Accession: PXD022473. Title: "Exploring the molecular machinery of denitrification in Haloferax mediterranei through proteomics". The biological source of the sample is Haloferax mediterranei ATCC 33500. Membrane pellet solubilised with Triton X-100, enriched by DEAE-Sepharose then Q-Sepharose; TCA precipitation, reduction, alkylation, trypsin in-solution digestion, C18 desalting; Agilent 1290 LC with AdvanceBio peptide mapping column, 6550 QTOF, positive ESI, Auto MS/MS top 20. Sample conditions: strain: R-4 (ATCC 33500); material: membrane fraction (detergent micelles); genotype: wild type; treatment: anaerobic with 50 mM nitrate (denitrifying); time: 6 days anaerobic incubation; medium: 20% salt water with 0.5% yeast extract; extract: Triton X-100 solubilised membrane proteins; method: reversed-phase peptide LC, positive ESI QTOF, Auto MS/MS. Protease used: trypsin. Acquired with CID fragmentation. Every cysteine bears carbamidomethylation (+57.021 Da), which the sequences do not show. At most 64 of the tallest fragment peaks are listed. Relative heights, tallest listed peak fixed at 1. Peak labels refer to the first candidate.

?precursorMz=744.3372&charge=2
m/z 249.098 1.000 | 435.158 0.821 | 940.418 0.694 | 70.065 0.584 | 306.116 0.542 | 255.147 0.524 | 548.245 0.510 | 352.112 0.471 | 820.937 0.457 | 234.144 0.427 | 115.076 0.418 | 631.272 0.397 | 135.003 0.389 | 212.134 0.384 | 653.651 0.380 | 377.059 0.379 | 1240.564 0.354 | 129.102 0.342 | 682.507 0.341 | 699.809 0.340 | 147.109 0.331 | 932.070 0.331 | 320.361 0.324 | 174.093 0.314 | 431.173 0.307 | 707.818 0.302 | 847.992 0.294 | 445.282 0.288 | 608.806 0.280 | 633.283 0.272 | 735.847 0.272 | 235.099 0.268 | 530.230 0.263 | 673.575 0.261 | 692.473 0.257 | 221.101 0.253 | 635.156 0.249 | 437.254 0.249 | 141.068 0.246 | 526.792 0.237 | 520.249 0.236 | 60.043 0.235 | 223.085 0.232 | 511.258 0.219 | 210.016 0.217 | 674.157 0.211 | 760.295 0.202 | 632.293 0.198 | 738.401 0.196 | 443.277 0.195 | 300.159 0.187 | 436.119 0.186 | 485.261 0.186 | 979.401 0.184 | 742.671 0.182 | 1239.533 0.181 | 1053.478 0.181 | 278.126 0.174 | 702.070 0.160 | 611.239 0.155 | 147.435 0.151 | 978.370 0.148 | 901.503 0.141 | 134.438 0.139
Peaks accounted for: 234.144 (y2); 940.418 (y8); 249.098 (b2); 306.116 (b3); 435.158 (b4); 548.245 (b5); 129.102 (y1-H2O); 530.230 (b5-H2O); 631.272 (b6-H2O); 221.101 (a2); 278.126 (a3); 520.249 (a5); 431.173 (TEAE internal); 60.043 (imm(S))
ID: [Gln->pyro-Glu]-QHGELTEAEFESK, 0.90
Mods: cyclisation to pyroglutamate on the N-terminus; Molecular formula: C64H94N16O25; Calculated mass: 1486.6576 Da; Error: +1.5 ppm; Share of listed intensity explained: 31%; Backbone bonds with an ion: 5 of 12; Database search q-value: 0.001; Taxon: Haloferax mediterranei; Observed mass: 1486.660 Da